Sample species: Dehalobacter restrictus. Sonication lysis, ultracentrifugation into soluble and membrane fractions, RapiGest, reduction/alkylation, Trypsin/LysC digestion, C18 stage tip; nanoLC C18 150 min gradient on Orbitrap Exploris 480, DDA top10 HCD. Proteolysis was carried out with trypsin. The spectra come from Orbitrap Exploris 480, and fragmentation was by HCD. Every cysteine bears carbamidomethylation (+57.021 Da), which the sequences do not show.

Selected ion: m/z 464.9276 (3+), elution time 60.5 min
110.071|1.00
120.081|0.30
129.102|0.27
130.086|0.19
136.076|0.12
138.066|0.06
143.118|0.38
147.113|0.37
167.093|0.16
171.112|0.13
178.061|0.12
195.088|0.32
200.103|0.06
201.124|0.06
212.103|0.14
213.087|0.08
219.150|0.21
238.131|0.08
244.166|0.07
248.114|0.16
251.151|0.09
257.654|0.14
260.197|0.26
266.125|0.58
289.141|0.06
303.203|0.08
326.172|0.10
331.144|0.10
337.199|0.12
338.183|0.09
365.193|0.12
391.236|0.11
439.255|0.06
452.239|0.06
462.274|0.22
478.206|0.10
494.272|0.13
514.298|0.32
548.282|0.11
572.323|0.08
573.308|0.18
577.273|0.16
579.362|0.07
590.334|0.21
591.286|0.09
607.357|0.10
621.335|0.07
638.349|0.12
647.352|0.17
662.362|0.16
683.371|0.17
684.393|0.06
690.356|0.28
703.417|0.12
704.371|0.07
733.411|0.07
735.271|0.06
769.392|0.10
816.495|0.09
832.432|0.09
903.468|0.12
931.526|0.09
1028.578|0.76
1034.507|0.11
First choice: VAGHPDLIQAMLK - 0.99
Modified residues: none; Chemical formula: C62H105N17O17S; Precursor mass error: +1.1 ppm; Matched intensity: 66%; Protein match: Aminotransferase (GQ588_09335, A0A857DJZ7); Position in protein: 246-258; Taxon: Dehalobacter restrictus; Observed mass: 1391.761 Da; Specificity: one end was not made by the enzyme
Fragment matches: y1 147.113 | y2 260.197 | y3 391.236 | y4 462.274 | y5 590.334 | y6 703.417 | y7 816.495 | y8 931.526 | y9 1028.578 | y12 2+ 647.352 | b2 171.112 | b4 365.193 | b6 577.273 | b6 2+ 289.141 | b7 690.356 | y1-H2O 129.102 | y1-NH3 130.086 | y5-NH3 573.308 | y12-H2O 2+ 638.349 | a2 143.118 | a4 337.199 | a7 662.362 | int GH-CO 167.093 | int GH 195.088 | int QA 200.103 | int PD 213.087 | int AGH 266.125 | int PDL 326.172 | int QAM 331.144 | int PDLI 439.255 | Imm-H 110.071